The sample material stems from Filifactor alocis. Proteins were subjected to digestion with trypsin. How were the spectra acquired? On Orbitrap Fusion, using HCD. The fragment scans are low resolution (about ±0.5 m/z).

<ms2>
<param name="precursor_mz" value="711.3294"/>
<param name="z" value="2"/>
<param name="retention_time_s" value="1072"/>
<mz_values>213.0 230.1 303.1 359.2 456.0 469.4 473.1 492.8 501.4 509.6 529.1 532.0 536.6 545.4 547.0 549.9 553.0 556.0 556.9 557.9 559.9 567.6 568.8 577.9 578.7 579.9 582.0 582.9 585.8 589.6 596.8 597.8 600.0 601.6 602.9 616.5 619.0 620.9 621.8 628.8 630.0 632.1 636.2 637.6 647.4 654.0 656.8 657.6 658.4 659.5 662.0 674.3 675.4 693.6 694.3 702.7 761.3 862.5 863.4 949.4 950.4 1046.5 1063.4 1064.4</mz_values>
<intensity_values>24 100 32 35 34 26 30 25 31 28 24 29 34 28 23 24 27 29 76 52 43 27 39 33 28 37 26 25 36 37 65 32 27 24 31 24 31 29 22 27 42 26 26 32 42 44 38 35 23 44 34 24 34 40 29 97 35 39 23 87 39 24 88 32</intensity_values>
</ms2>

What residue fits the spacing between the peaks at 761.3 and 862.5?
The gap comes to 101.2. The residue that fits is threonine (T), residue mass 101.0.

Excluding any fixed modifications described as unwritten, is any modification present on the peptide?
No modification to report.

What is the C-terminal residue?
That is lysine (K).

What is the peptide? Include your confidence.
DNENSTSEEIRK, high, 99%

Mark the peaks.
b2 (230.1), precursor-H2O(2+) (702.7), y9 (1063.4), y8 (949.4), y10(2+) (596.8), y11(2+) (654.0), y8 isotope (950.4), y7 (862.5), b3 (359.2), y6 (761.3), y9 isotope (1064.4), y2 (303.1), b4 (473.1), a5 or y9(2+) (532.0), y4 (545.4), y9-NH3 (1046.5), y5 (674.3), b2-NH3 (213.0), y7 isotope (863.4)